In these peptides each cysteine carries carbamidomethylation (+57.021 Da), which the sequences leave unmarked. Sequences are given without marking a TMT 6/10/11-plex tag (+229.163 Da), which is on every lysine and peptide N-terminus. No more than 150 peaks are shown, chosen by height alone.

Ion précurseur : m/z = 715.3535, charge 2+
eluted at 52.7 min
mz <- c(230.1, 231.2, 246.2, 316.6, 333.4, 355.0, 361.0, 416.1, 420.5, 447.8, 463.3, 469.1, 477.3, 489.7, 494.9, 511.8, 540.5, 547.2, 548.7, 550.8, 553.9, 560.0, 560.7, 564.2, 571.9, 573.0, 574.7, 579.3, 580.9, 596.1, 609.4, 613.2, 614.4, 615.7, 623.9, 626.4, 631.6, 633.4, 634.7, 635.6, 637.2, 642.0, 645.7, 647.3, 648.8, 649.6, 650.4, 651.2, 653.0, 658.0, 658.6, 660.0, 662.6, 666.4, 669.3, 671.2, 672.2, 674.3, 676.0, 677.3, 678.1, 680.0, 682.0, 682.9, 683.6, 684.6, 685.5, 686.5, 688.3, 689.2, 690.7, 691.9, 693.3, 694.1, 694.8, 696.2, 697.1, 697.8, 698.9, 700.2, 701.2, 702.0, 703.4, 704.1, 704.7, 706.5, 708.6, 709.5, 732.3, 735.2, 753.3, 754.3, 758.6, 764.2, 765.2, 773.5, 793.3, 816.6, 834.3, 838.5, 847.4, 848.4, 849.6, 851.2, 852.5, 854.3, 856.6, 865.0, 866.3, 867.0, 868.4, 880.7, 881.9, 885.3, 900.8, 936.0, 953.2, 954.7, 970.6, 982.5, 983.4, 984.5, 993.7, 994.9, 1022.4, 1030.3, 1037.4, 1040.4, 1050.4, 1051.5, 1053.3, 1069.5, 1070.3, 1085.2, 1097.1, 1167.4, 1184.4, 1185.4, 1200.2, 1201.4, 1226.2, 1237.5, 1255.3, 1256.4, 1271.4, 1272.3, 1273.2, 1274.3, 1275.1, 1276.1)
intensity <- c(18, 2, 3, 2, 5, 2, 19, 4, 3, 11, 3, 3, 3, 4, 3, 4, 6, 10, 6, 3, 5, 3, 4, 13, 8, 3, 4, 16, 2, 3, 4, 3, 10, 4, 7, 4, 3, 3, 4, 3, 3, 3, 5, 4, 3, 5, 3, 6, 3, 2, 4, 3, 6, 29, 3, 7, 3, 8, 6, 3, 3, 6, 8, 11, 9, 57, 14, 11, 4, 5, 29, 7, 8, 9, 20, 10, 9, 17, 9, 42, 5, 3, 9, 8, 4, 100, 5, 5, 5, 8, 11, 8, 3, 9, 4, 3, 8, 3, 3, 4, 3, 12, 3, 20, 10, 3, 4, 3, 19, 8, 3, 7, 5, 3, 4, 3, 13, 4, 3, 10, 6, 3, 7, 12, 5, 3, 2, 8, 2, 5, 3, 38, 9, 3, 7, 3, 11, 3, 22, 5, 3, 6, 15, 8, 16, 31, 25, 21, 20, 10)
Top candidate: MSMSSISSGSAR (99%)
Modifications: only the fixed ones
Molecular formula: C53[13C]4H101N16[15N]O21S2
Theoretical neutral mass: 1428.6904 Da
Intensity explained: 31%
Protein match: Serine/threonine-protein kinase 32C (Stk32c, Q8QZV4)
Protein positions: 68-79
Residues the ladder does not order: G9-S10
Annotation: 361.0 b1, 564.2 y6, 579.3 b3, 666.4 b4, 677.3 y7, 706.5 prec-H2O++, 735.2 b5-H2O, 753.3 b5, 764.2 y8, 765.2 y8 iso1, 848.4 b6-H2O, 849.6 b6-H2O iso1, 851.2 y9, 866.3 b6, 953.2 b7, 982.5 y10, 983.4 y10 iso1, 1022.4 b8-H2O, 1040.4 b8, 1069.5 y11, 1070.3 y11 iso1, 1184.4 b10, 1185.4 b10 iso1, 1255.3 b11, 1256.4 b11 iso1

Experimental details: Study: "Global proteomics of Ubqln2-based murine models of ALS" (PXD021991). The study's record names Homo sapiens and Mus musculus. The sample: material: hippocampus; tmt channels: Ubqln2 knockout and wild type littermates mixed; method: TMT10-plex SPS-MS3, Orbitrap Fusion; fraction: 10. Protein cleavage by trypsin. Fragmentation method: CID. MS2 resolution: low (0.5 m/z tolerance).